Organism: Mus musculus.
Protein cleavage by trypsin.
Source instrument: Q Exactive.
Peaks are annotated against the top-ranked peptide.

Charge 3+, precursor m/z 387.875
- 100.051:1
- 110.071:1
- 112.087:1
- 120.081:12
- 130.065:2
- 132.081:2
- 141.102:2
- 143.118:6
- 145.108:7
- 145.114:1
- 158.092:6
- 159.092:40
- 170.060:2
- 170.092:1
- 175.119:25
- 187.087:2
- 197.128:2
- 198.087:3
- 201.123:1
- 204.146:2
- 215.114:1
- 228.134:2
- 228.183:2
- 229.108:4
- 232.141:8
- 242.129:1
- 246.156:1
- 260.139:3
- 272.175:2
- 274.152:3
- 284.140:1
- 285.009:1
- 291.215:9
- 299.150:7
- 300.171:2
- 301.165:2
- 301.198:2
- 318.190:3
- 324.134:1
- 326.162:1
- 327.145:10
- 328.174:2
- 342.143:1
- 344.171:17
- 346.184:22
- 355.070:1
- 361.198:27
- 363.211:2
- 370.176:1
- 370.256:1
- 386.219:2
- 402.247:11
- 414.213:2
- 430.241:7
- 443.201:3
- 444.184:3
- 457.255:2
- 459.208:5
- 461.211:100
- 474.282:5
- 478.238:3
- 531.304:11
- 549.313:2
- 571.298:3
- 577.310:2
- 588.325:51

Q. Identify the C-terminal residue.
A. R = arginine.

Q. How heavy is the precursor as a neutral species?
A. Applying (m/z − 1.00728) × 3 yields 1160.603 Da.

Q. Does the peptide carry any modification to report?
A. Yes, modified as follows: an iTRAQ 4-plex tag on the N-terminus.

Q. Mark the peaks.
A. {"175.119": "y1", "361.198": "y2", "474.282": "y3", "531.304": "y4", "588.325": "y5", "232.141": "b1", "346.184": "b2", "461.211": "b3", "158.092": "y1-NH3", "344.171": "y2-NH3", "457.255": "y3-NH3", "571.298": "y5-NH3", "328.174": "b2-H2O", "443.201": "b3-H2O", "444.184": "b3-NH3", "204.146": "a1", "318.190": "a2", "228.134": "int(IGG)", "272.175": "int(LW-CO)", "300.171": "int(LW)", "414.213": "int(GGLW)", "112.087": "R-NH3 immonium", "159.092": "W immonium", "145.108": "intact tag"}

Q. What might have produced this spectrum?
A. (+144.10)-SNDIGGLWR (very high)

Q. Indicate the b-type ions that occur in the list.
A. b1, b2 and b3.